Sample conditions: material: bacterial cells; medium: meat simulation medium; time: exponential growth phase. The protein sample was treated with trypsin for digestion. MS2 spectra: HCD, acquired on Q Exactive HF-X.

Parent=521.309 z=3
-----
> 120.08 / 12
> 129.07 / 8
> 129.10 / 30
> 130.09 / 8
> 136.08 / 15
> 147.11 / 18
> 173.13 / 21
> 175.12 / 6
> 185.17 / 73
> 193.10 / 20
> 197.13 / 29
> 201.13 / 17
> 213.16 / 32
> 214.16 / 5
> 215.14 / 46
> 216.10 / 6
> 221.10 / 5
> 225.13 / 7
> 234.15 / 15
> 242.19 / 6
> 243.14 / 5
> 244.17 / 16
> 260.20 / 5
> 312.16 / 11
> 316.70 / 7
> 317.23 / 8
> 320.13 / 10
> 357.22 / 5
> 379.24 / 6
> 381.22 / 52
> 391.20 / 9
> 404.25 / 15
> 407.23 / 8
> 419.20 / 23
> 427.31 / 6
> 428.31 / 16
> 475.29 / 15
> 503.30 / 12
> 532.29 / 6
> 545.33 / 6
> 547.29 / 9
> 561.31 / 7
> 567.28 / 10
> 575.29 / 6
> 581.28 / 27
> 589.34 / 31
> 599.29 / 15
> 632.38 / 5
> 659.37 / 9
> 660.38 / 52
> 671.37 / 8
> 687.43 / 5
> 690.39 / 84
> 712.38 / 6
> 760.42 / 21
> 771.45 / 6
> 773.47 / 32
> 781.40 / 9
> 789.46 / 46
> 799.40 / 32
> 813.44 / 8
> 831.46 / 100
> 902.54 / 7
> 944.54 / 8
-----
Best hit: LKDFGVIVTNASGLK (confidence 99%)
Mods: none; Calculated monoisotopic mass: 1560.8875 Da; Share of listed intensity explained: 37%; Precursor neutral mass: 1560.905 Da; Residues whose order the peaks leave open: L1-K2, F4-G5, S12-G13
Peak labels: 120.08: F immonium, 129.10: y1-18, 130.09: y1-17, 147.11: y1, 216.10: int. ASG, 242.19: b2, 260.20: y2, 320.13: int. DFG, 357.22: b3, 391.20: int. KDF, 404.25: y4, 419.20: int. DFGV, 475.29: y5, 561.31: b5, 589.34: y6, 632.38: a6, 660.38: b6, 690.39: y7, 771.45: y8-18, 773.47: b7, 789.46: y8, 902.54: y9